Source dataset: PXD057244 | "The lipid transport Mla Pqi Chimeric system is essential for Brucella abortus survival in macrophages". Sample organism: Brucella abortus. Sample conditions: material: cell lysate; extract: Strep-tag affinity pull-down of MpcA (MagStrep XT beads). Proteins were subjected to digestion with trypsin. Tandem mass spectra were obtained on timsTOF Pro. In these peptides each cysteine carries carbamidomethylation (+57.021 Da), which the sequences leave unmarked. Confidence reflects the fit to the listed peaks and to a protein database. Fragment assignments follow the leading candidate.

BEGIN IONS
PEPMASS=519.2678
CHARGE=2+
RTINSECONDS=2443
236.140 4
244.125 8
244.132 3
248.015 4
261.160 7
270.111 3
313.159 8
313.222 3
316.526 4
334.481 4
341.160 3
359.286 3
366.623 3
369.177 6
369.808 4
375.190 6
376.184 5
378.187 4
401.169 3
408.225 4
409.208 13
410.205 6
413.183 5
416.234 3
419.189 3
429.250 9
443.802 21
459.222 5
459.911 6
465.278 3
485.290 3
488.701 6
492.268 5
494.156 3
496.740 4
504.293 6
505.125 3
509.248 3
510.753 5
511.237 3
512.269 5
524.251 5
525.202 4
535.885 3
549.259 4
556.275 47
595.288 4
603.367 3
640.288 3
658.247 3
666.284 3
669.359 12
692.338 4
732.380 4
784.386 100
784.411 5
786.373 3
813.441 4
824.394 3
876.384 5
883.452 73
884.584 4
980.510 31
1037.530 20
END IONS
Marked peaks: 409.208 [y3], 556.275 [y4], 669.359 [y5], 784.386 [y6], 883.452 [y7], 980.510 [y8], 369.177 [b4], 236.140 [b3-H2O], 510.753 [p-NH3++], 1037.530 [p], 261.160 [internal-IF], 376.184 [internal-DIF], 408.225 [internal-IFF]
Possible sequences:
  GPVDIFFDK 99%
Modified residues: none | Calculated monoisotopic mass: 1036.5229 Da | Precursor mass error: -1.8 ppm | Intensity explained: 59% | Source protein: Glycine--tRNA ligase beta subunit (glyS, Q57EW1) | Location: 733-741 | Organism: Brucella abortus